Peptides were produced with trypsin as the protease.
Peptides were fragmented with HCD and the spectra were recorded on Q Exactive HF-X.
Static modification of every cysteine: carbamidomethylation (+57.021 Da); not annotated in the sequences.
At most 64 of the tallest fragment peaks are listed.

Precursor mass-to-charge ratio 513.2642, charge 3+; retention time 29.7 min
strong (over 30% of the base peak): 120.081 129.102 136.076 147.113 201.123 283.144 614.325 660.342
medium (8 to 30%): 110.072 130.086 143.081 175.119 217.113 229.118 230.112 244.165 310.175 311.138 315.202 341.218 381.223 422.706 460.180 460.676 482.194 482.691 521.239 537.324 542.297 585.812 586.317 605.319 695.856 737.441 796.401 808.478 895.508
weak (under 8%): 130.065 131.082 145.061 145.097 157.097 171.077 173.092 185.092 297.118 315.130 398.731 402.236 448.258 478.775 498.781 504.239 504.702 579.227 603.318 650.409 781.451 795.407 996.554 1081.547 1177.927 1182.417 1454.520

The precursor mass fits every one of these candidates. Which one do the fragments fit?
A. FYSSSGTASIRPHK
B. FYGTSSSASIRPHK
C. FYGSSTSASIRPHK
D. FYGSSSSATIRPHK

FYGSSTSASIRPHK, listed as C. Number of matched b and y ions: 9 for A, 12 for B, 15 for C and 11 for D.

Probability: 99%
Interpreted peaks:
- 110.072: imm. H
- 120.081: imm. F
- 129.102: y1-18
- 130.086: y1-17
- 136.076: imm. Y
- 145.061: GS internal
- 147.113: y1
- 201.123: SI internal
- 283.144: a2
- 311.138: b2
- 381.223: y3
- 448.258: y8(2+)
- 498.781: y9(2+)
- 537.324: y4
- 542.297: y10(2+)
- 585.812: y11(2+)
- 586.317: y11(2+)+i
- 605.319: y12-18(2+)
- 614.325: y12(2+)
- 650.409: y5
- 695.856: y13(2+)
- 737.441: y6
- 808.478: y7
- 895.508: y8
- 996.554: y9